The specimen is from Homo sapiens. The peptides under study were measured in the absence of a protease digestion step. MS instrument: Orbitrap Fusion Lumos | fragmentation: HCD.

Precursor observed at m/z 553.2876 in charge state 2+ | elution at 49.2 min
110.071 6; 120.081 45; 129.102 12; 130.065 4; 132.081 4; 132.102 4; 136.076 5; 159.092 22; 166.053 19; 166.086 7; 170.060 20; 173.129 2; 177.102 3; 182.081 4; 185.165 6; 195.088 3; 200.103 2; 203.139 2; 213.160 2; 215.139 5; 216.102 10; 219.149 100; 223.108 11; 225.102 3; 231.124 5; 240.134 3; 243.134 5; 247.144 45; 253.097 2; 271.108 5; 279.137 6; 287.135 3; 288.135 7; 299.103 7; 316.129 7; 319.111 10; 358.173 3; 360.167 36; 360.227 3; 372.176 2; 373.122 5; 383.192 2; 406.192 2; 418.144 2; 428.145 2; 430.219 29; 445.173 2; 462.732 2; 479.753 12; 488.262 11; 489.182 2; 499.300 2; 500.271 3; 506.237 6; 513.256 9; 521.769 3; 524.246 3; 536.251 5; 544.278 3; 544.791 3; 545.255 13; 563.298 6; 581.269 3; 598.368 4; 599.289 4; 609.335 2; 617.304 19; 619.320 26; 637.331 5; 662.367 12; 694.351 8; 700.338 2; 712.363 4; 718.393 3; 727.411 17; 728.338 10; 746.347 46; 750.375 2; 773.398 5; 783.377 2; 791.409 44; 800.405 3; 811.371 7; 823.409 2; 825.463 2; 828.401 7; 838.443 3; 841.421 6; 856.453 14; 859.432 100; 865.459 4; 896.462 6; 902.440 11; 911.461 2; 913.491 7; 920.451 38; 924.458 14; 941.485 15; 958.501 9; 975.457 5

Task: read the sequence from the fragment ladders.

Given a precursor m/z of 553.2876 and a charge of 2+, the neutral mass equals 1104.561 Da.

y ladder (C-terminus first), start = water + proton (19.018):
y1 166.086: +147.068 = F
y2 223.108: +57.022 = G
y3 360.167: +137.059 = H
y4 488.262: +128.095 = K
y5 617.304: +129.042 = E
y6 746.347: +129.043 = E
y7 859.432: +113.085 = L/I
y8 958.501: +99.069 = V
The gap from the last y ion to the whole peptide (MH+) is 147.07, which corresponds to F

Here is the b series, read from the N-terminus and starting from a proton (1.007):
b2 247.144: +246.137 = maybe F + V; order not shown
b3 360.227: +113.083 = L/I

The match is the peptide FVIEEKHGF. Its calculated mass is 1104.560 Da. The steps do not tell L from I, so the letters chosen there are not shown by the ladders.

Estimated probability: 0.99
Peaks accounted for: 166.09 [y1] | 223.11 [y2] | 360.17 [y3] | 488.26 [y4] | 617.30 [y5] | 746.35 [y6] | 859.43 [y7] | 430.22 [y7^2+] | 958.50 [y8] | 479.75 [y8^2+] | 247.14 [b2] | 360.23 [b3] | 599.29 [y5-H2O] | 728.34 [y6-H2O] | 841.42 [y7-H2O] | 865.46 [b7-H2O] | 219.15 [a2] | 544.28 [p-H2O^2+] | 185.17 [internal VI-CO] | 195.09 [internal HG] | 213.16 [internal VI] | 215.14 [internal IE-CO] | 243.13 [internal IE] | 372.18 [internal IEE] | 500.27 [internal IEEK] | 524.25 [internal EEKH] | 110.07 [imm H] | 120.08 [imm F]
Probably mixed in: WEEVRGALM(ox) [z=2] - 166.05 [y1] | 279.14 [y2] | 316.13 [b2] | 445.17 [b3] | 563.30 [y5] | 662.37 [y6] | 700.34 [b5] | 791.41 [y7] | 828.40 [b7] | 920.45 [y8] | 941.49 [b8]